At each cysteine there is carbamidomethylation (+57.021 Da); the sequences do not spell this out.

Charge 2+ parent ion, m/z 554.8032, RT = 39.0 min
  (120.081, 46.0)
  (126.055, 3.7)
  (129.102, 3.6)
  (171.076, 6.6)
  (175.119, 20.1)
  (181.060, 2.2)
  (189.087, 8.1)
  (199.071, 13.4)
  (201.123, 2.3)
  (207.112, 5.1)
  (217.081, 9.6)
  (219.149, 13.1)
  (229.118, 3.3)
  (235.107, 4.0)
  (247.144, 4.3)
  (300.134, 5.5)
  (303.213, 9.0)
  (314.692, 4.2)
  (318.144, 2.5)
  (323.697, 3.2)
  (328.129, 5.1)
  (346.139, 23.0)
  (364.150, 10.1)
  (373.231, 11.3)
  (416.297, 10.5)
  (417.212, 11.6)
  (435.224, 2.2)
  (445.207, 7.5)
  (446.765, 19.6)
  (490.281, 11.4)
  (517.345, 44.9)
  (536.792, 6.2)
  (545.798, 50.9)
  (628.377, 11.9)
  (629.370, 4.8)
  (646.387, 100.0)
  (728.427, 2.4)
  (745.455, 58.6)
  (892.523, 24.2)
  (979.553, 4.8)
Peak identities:
175.12,y1 +R
303.21,y2 +K
416.30,y3 +L
517.35,y4 +T
646.39,y5 +E
323.70,y5^2+
745.46,y6 +V
373.23,y6^2+
892.52,y7 +F
446.77,y7^2+
979.55,y8 +S
490.28,y8^2+
217.08,b2 +ES
364.15,b3 +F
628.38,y5-18
314.69,y5-18^2+
728.43,y6-17
199.07,b2-18
346.14,b3-18
445.21,b4-18
189.09,a2
545.80,precursor-18^2+
201.12,int VE-28
207.11,int SF-28
219.15,int FV-28
229.12,int VE
235.11,int SF
247.14,int FV
120.08,immonium F
Candidate peptides:
1) ESFVETLKR (0.99)
PTMs: none
Molecular formula: C49H81N13O16
Precursor mass error: -0.5 ppm
Protein: Translation initiation factor eIF2B subunit beta (EIF2B2, P49770)
Species: Homo sapiens
Neutral mass: 1107.592 Da
Order not shown by the fragments: none

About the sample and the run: Sample species: Homo sapiens. Dissociation method: HCD.